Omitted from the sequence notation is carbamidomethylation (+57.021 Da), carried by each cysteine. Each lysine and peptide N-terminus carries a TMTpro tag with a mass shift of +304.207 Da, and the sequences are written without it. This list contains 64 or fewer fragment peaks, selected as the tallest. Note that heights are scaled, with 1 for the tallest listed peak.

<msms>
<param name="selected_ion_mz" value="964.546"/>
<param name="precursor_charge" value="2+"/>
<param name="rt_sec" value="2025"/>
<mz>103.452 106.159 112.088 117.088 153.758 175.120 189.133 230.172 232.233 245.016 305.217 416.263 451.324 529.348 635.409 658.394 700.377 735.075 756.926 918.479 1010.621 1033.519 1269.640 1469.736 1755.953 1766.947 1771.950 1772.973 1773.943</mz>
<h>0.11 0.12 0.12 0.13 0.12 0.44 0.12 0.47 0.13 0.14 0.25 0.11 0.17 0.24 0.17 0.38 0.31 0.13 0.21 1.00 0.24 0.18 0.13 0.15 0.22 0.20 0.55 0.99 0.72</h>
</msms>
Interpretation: GKTDMEEIIQR
Posterior probability: 99%
Runners-up: -
Modified residues: only the fixed ones
Elemental formula: C70[13C]14H144N18[15N]4O26S
Share of listed intensity explained: 40%
Species: Mus musculus
Precursor neutral mass: 1927.077 Da
Annotation: {"y1": 175.120, "y3": 416.263, "y4": 529.348, "y5": 658.394, "y7": 918.479, "b4": 1010.621, "b7++": 700.377, "b8++": 756.926, "imm(R-NH3)": 112.088, "cleaved tag": 305.217}

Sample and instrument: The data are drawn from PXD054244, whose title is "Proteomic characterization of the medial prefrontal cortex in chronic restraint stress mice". Derived from Mus musculus. Sample conditions: material: medial prefrontal cortex. The digesting enzyme was trypsin. These spectra were measured on Orbitrap Fusion Lumos.